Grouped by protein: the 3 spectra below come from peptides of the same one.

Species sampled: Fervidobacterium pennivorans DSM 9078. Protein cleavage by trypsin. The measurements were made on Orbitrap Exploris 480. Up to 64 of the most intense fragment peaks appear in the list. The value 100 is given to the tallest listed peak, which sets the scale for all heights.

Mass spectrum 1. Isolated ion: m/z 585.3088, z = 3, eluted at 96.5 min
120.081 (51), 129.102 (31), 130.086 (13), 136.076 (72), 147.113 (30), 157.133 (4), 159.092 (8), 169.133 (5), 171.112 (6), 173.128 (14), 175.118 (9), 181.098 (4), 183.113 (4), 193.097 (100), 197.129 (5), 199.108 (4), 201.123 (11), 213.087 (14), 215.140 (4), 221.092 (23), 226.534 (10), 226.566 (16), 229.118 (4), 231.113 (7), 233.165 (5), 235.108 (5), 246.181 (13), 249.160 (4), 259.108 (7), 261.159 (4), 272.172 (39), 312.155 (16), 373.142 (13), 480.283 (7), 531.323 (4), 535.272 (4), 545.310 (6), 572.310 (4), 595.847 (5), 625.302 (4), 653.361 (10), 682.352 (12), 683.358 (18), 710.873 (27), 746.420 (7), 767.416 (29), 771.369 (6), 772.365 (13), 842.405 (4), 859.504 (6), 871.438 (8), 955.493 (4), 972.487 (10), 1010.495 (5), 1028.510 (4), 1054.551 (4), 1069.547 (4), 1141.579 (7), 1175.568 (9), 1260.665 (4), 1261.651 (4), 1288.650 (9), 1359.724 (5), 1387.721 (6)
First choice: GYLDDEVRNIVSFVK (prob. 0.99)
Peak annotations: 147.11 -> y1+ | 246.18 -> y2+ | 197.13 -> y3++ | 480.28 -> y4+ | 531.32 -> y9++ | 595.85 -> y10++ | 653.36 -> y11++ | 710.87 -> y12++ | 767.42 -> y13++ | 221.09 -> b2+ | 1175.57 -> b10+ | 129.10 -> y1-H2O+ | 130.09 -> y1-NH3+ | 193.10 -> a2+ | 201.12 -> int LD-CO | 229.12 -> int LD | 235.11 -> int SF | 120.08 -> imm(F) | 136.08 -> imm(Y)

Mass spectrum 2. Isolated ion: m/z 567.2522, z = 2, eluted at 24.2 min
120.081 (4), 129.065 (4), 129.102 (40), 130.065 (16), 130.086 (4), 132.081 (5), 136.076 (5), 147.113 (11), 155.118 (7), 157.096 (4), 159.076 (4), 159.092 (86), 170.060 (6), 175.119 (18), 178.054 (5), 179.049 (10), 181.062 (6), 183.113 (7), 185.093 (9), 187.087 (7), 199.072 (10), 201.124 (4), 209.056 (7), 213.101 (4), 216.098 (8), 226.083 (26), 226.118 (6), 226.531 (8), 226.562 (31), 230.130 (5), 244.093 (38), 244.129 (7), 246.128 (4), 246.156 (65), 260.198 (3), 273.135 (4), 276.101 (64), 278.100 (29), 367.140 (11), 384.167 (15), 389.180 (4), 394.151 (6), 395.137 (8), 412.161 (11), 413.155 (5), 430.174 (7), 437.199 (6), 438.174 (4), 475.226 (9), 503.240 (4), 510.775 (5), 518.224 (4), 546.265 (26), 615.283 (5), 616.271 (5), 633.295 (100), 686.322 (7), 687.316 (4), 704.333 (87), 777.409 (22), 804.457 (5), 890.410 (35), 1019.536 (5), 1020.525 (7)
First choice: ENWASANDAR (prob. 0.99)
Peak annotations: 175.12 -> y1+ | 246.16 -> y2+ | 475.23 -> y4+ | 546.27 -> y5+ | 633.30 -> y6+ | 704.33 -> y7+ | 890.41 -> y8+ | 244.09 -> b2+ | 430.17 -> b3+ | 615.28 -> y6-H2O+ | 616.27 -> y6-NH3+ | 686.32 -> y7-H2O+ | 437.20 -> y8-NH3++ | 226.08 -> b2-H2O+ | 412.16 -> b3-H2O+ | 216.10 -> a2+ | 159.08 -> int AS | 159.09 -> imm(W)

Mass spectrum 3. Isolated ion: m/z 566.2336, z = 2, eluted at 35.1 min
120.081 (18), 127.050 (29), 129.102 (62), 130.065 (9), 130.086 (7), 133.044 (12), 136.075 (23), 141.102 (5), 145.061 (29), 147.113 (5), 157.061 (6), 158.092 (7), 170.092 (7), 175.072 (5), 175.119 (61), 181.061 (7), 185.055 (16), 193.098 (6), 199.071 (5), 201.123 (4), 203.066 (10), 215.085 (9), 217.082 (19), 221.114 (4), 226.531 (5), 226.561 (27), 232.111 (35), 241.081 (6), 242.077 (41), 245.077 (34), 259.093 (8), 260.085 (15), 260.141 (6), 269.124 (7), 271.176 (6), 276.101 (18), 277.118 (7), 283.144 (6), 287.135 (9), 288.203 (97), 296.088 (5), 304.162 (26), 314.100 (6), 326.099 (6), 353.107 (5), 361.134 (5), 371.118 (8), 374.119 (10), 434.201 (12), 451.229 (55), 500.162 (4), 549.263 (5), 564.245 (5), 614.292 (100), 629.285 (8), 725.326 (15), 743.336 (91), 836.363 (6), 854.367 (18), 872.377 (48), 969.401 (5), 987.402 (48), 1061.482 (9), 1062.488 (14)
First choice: GSDEEYFER (prob. 0.99)
Peak annotations: 175.12 -> y1+ | 304.16 -> y2+ | 451.23 -> y3+ | 614.29 -> y4+ | 743.34 -> y5+ | 872.38 -> y6+ | 987.40 -> y7+ | 145.06 -> b2+ | 260.09 -> b3+ | 158.09 -> y1-NH3+ | 287.14 -> y2-NH3+ | 434.20 -> y3-NH3+ | 725.33 -> y5-H2O+ | 854.37 -> y6-H2O+ | 969.40 -> y7-H2O+ | 127.05 -> b2-H2O+ | 242.08 -> b3-H2O+ | 371.12 -> b4-H2O+ | 500.16 -> b5-H2O+ | 175.07 -> int SD-CO | 185.06 -> int SD-H2O | 203.07 -> int SD | 217.08 -> int DE-CO | 241.08 -> int EE-H2O | 245.08 -> int DE | 259.09 -> int EE | 277.12 -> int FE | 374.12 -> int DEE | 120.08 -> imm(F) | 136.08 -> imm(Y)

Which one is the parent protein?
Polymerase/histidinol phosphatase N-terminal domain-containing protein (Ferpe_0423, H9UAM0).

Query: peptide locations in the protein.
ENWASANDAR (217-226), GSDEEYFER (532-540), GYLDDEVRNIVSFVK (628-642).

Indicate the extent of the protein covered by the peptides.
The protein has 781 residues and they cover 34 of them (4%).